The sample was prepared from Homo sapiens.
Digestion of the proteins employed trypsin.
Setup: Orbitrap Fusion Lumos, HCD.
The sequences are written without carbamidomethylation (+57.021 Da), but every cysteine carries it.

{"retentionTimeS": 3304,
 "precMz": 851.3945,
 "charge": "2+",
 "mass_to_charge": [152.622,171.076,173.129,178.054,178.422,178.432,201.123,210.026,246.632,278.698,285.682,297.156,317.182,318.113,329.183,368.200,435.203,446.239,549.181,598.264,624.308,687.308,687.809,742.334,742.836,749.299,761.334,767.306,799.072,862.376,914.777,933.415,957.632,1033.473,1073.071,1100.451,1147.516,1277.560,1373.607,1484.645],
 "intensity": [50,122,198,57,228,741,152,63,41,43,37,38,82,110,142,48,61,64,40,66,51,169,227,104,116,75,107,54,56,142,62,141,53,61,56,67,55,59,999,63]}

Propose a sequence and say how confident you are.
SLQPEDVATYYCQK
How sure: 99%

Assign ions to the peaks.
435.203 y3, 598.264 y4, 761.334 y5, 862.376 y6, 933.415 y7, 1147.516 y9, 1373.607 y11, 687.308 y11^2, 201.123 b2, 329.183 b3, 1484.645 y12-NH3, 742.334 y12-H2O^2, 173.129 a2, 687.809 y11^2+i, 742.836 y12-H2O^2+i

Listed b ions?
b2 and b3.